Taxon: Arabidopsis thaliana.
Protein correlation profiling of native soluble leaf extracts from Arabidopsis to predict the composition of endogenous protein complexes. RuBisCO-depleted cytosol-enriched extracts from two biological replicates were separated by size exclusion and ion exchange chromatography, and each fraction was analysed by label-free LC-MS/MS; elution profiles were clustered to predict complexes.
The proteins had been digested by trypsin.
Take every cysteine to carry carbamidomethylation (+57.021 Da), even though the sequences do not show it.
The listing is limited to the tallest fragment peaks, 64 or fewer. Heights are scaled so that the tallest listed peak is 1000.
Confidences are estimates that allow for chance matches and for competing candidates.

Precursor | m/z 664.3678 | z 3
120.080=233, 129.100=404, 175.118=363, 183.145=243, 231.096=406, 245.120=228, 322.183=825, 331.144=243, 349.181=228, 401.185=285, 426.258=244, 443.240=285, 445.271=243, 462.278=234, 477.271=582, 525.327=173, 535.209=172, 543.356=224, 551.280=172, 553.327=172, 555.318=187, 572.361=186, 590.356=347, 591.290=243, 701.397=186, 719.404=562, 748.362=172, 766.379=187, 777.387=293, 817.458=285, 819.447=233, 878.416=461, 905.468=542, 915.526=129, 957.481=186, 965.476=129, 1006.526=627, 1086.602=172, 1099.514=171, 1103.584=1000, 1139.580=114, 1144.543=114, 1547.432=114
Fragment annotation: 120.08 imm. F | 477.27 y4 | 553.33 b5-18 | 572.36 y5-18 | 590.36 y5 | 701.40 b6-17 | 719.40 y6 | 905.47 y8 | 1006.53 y9 | 1086.60 b10 | 1103.58 y10
Best candidate: KTEIVFVAPTGEEISSRK (90%)
Modified residues: none | Monoisotopic mass: 1990.0735 Da | Bond coverage: 6 of 17 | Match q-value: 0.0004 | Order not fixed by the main ion series: K1-A8, G11-E12, S15-K18